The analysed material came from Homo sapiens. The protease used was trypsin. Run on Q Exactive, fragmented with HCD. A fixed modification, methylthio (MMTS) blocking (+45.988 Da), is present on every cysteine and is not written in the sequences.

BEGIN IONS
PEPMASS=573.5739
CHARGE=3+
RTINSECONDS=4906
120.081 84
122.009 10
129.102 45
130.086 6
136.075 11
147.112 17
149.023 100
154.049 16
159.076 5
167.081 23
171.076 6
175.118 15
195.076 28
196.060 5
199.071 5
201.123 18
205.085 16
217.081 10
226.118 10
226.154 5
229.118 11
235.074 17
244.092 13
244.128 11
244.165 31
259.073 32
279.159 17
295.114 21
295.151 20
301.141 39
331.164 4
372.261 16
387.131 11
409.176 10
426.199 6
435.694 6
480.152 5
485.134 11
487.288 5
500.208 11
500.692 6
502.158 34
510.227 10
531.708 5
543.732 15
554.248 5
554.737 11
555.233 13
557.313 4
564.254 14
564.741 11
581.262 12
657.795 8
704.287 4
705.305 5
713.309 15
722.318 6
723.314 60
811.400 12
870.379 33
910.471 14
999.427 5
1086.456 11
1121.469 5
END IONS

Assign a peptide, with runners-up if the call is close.
EM[Oxidation]QDLSEFCSDKPK
Probability correct: 99%
Could also be: none in contention

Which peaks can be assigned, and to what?
120.081 imm(F), 723.314 y_6, 129.102 y_1-H2O, 502.158 b_4-H2O, 870.379 y_7, 259.073 b_2-H2O, 244.165 y_2, 147.112 y_1, 372.261 y_3, 713.309 y_12-NH3++, 543.732 y_9++, 387.131 b_3-H2O, 500.208 y_8++, 1086.456 y_9, 657.795 y_11++, 435.694 y_7++, 130.086 y_1-NH3, 999.427 y_8, 487.288 y_4, 226.154 y_2-H2O, 705.305 y_6-H2O

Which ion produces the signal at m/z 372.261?
m/z 372.261 is assigned as y_3, that is, the last 3 residues (KPK), charge 1+.